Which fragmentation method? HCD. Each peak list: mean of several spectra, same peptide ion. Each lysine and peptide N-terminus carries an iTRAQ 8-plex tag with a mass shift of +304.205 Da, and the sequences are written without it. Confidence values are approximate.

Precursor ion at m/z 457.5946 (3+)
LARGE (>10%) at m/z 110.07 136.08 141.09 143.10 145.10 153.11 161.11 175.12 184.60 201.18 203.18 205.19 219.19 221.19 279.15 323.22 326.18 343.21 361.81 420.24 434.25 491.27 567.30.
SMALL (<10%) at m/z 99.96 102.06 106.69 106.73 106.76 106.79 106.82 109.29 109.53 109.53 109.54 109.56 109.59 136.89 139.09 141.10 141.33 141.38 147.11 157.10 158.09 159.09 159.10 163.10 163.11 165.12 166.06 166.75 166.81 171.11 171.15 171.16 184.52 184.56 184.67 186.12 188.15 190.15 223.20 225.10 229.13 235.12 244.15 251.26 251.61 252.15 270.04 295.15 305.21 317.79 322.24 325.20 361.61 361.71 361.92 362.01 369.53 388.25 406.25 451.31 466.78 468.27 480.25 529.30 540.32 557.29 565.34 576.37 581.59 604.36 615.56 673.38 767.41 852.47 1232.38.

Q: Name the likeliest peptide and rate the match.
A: EGISISHPAR
Conf.: 0.99

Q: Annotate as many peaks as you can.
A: 175.12 -> y1 | 343.21 -> y3 | 480.25 -> y4 | 567.30 -> y5 | 767.41 -> y7 | 434.25 -> b1 | 491.27 -> b2 | 604.36 -> b3 | 158.09 -> y1-NH3 | 229.13 -> y2-NH3 | 325.20 -> y3-H2O | 326.18 -> y3-NH3 | 673.38 -> b4-H2O | 406.25 -> a1 | 576.37 -> a3 | 102.06 -> E immonium | 110.07 -> H immonium | 305.21 -> cleaved tag

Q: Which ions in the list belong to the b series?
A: b1, b2 and b3.